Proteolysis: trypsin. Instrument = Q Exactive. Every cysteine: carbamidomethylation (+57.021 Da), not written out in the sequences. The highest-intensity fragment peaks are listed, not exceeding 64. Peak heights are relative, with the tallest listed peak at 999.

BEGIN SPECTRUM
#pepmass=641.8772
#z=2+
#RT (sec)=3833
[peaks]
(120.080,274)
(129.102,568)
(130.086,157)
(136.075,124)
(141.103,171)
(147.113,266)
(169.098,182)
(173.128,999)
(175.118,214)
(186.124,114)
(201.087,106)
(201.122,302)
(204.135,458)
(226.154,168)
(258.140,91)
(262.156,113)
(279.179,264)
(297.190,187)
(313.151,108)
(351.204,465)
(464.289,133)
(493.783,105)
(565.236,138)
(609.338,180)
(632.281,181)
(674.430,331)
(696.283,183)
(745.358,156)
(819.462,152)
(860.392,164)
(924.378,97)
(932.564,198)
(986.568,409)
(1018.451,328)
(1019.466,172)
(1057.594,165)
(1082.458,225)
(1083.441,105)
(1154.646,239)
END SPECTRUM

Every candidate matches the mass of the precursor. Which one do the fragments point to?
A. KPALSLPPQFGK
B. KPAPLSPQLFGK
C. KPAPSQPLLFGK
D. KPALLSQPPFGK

Choice C, KPAPSQPLLFGK. Series b and y, matched ions: 10 for A, 12 for B, 14 for C and 10 for D.

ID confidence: 0.99
Peak assignments: y1 +K (147.11); y2 +G (204.14); y3 +F (351.20); y4 +L (464.29); y6 +PL (674.43); y9 +PSQ (986.57); y9 2+ (493.78); y10 +A (1057.59); y11 +P (1154.65); b2 +KP (226.15); b3 +A (297.19); b6 +PSQ (609.34); b8 +PL (819.46); b9 +L (932.56); y1-H2O (129.10); y1-NH3 (130.09); y2-H2O (186.12); b3-H2O (279.18); PA-CO internal (141.10); PA internal (169.10); PSQ internal (313.15); immonium F (120.08)